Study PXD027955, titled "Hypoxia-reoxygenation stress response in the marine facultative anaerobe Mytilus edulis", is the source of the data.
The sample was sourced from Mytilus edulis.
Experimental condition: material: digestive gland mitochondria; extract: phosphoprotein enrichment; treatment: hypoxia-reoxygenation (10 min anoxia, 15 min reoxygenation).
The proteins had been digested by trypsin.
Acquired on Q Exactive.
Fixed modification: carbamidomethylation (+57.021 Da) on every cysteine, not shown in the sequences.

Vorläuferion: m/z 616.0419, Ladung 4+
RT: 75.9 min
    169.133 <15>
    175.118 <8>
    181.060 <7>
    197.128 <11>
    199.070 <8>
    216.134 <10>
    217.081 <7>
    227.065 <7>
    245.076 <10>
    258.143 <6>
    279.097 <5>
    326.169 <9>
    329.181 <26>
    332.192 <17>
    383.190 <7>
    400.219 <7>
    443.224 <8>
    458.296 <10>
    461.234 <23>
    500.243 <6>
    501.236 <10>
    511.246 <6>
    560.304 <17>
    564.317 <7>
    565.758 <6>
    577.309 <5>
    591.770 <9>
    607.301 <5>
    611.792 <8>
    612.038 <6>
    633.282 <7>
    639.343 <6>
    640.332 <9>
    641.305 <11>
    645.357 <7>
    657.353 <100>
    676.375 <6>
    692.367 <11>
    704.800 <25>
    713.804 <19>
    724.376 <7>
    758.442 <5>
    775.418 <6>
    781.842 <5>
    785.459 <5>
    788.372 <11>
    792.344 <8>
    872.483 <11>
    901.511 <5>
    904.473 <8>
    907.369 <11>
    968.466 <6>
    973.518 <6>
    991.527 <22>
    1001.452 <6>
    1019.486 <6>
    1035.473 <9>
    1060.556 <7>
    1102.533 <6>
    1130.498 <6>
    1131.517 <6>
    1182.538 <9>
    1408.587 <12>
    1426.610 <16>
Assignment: EDFKDRIDEYDYSKPVEGQK
Reliability: fairly high
Modifications: none
Calculated monoisotopic mass: 2460.1445 Da
Mass error: -2.4 ppm
Intensity explained: 64%
Bonds covered: 9 of 19
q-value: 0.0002
Measured neutral mass: 2460.138 Da
What each peak is:
mz,ion
169.133,int(PV-28)
197.128,int(PV)
216.134,int(SK)
217.081,a_2
227.065,b_2-18
245.076,b_2
258.143,y_2-17
279.097,int(YD)
326.169,int(PVE)
329.181,y_6^2+
332.192,y_3
383.190,int(PVEG)
443.224,y_4-18
461.234,y_4
500.243,int(DRID)
501.236,b_8-18^2+
511.246,int(PVEGQ)
560.304,y_5
565.758,b_9-18^2+
611.792,parent-17^4+
612.038,parent-17^4+ isotope
639.343,y_6-18
640.332,y_6-17
657.353,y_6
704.800,b_11-18^2+
713.804,b_11^2+
785.459,y_7
872.483,y_8
1001.452,b_8-18
1019.486,b_8
1130.498,b_9-18
1408.587,b_11-18
1426.610,b_11